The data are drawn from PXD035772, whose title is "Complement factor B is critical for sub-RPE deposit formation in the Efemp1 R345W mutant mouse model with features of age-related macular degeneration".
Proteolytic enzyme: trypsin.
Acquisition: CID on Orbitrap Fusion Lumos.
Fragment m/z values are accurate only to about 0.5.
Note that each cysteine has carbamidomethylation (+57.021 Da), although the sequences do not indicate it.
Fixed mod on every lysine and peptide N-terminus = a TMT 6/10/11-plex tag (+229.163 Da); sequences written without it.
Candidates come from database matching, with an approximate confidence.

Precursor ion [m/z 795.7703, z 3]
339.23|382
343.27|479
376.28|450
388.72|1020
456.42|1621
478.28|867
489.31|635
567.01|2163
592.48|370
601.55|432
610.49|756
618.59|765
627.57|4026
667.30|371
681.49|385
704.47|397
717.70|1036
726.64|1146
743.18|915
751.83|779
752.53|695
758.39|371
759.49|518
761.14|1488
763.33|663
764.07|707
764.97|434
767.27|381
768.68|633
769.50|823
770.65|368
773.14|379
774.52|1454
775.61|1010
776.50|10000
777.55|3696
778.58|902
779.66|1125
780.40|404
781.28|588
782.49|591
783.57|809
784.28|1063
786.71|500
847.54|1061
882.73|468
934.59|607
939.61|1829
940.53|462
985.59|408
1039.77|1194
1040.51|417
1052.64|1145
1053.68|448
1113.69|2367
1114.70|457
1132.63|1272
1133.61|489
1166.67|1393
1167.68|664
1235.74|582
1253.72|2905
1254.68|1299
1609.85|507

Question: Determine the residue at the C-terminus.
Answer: K (lysine).

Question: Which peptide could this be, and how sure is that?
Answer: IIPQEELNSPTSAPSSEK
Conf.: near certain, 99%

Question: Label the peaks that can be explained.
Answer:
mz,ion
343.27,b1
376.28,y1
388.72,y5++
456.42,b2
567.01,y9++
592.48,y3
610.49,y10++
627.57,b9++
681.49,b4
717.70,b11-H2O++
726.64,b11++
758.39,y5-H2O
759.49,y5-NH3
761.14,b12-H2O++
776.50,y5
777.55,y5 isotope
779.66,y13-H2O++
847.54,y6
934.59,y7
939.61,b6
940.53,b6 isotope
1052.64,b7
1053.68,b7 isotope
1132.63,y9
1133.61,y9 isotope
1166.67,b8
1167.68,b8 isotope
1235.74,b9-H2O
1253.72,b9
1254.68,b9 isotope
1609.85,b13

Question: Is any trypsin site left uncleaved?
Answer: Count: 0.

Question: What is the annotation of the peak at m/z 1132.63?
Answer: At m/z 1132.63: y9, corresponding to the last 9 residues (PTSAPSSEK), charge 1+.

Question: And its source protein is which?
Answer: Membrane-associated guanylate kinase, WW and PDZ domain-containing protein 2 (Magi2, Q9WVQ1), residues 1005 to 1022 (not unique: other genes encoding it, 1).